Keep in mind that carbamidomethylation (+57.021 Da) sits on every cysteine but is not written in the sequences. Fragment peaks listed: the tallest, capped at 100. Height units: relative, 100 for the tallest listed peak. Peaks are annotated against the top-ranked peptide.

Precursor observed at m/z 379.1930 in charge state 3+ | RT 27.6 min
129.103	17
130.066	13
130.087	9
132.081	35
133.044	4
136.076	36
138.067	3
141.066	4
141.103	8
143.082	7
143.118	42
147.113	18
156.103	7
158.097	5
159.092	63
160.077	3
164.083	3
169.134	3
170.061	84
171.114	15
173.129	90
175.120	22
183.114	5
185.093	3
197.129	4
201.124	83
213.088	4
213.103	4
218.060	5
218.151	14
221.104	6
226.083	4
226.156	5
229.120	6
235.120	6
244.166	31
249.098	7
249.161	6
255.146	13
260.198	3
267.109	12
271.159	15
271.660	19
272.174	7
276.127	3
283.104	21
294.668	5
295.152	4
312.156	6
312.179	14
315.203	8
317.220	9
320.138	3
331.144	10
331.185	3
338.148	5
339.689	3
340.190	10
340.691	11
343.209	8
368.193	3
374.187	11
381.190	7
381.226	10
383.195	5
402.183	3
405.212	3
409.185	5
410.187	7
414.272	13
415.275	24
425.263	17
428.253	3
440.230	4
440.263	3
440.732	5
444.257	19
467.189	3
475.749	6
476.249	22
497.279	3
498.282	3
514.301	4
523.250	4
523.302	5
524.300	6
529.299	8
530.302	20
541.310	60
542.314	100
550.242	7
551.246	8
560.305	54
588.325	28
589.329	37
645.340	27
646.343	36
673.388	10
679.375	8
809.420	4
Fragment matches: {"y1 +R": 175.120, "y2 +P": 272.174, "y3 +A": 343.209, "y4 +T": 444.257, "y5 +P": 541.310, "y5^2+": 271.159, "y6^2+ +H": 339.689, "y2-NH3": 255.146, "y5-H2O": 523.302, "imm(W)": 159.092}
Peptide matches:
- WAAEHPTAPR (0.90)
Elemental formula: C51H74N16O14; Precursor mass error: +0.1 ppm; Intensity explained: 14%; Bond coverage: 6 of 9; Protein: Cytochrome c oxidase subunit (COX90, Q8LK22); Location: 9-18; Order taken from the database: W1-E4

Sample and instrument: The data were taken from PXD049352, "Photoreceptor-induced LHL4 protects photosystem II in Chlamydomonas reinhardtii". Taxonomy: Chlamydomonas reinhardtii. Cleavage enzyme: trypsin. Analysis was carried out on Orbitrap Exploris 480.